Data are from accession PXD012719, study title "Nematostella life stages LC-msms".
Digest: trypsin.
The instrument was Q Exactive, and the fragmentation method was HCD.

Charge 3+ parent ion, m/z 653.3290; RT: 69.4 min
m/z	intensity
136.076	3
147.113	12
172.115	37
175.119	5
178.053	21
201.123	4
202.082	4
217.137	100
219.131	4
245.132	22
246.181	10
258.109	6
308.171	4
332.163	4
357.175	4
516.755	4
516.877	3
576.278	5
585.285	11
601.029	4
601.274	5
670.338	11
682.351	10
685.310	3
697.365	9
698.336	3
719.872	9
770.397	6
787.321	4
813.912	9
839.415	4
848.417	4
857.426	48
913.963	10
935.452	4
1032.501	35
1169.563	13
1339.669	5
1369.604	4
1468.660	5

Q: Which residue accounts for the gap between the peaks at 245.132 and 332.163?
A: The spacing of 87.031 matches serine (S), whose residue mass is 87.032.

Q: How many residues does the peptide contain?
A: Number of residues: 18.

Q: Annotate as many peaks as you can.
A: 147.113 y1, 201.123 int LS, 217.137 a2, 245.132 b2, 246.181 y2, 308.171 int GIH, 332.163 b3, 516.755 y9^2, 576.278 y10-H2O^2, 585.285 y10^2, 670.338 y12^2, 719.872 y13^2, 770.397 y14^2, 813.912 y15^2, 848.417 y16-H2O^2, 857.426 y16^2, 913.963 y17^2, 935.452 y8, 1032.501 y9, 1169.563 y10, 1339.669 y12

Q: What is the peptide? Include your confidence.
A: MLSSTVGIHPTC(cam)AEEVVK, almost certain, 99%

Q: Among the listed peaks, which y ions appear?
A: y1, y2, y8, y9, y10, y12, y13, y14, y15, y16 and y17.